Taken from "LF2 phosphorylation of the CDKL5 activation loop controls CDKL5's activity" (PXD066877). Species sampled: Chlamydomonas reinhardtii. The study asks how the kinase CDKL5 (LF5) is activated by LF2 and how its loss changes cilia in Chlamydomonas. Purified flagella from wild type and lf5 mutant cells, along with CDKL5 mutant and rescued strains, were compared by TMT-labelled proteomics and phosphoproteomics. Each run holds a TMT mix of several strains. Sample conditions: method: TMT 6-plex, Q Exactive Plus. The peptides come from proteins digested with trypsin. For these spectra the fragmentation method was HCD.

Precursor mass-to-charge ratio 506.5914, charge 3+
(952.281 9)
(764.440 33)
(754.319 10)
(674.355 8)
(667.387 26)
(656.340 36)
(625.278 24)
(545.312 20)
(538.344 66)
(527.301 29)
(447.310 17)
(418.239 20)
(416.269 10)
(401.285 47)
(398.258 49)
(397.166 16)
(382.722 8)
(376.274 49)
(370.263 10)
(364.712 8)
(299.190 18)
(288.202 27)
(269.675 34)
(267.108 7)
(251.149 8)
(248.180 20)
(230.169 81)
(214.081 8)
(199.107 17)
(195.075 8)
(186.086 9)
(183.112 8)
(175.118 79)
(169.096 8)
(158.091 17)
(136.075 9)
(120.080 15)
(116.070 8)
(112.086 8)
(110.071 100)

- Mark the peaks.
  110.071,H immonium
112.086,R-NH3 immonium
158.091,y1-NH3
175.118,y1
230.169,tag ion
251.149,internal HI
267.108,internal EH
269.675,y4++
288.202,y2
382.722,y6++
397.166,b1
398.258,b2-H3PO4
401.285,y3
527.301,b3-H3PO4
538.344,y4
625.278,b3
656.340,b4-H3PO4
667.387,y5
754.319,b4
764.440,y6

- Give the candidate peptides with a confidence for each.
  {"(+229.16)-S(+79.97)VEEPEHILR": "99%"}

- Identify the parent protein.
  Uncharacterized protein (CHLRE_12g522200v5, A0A2K3D479), residues 683 to 692.

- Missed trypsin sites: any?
  No.

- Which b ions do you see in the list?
  b1, b3 and b4.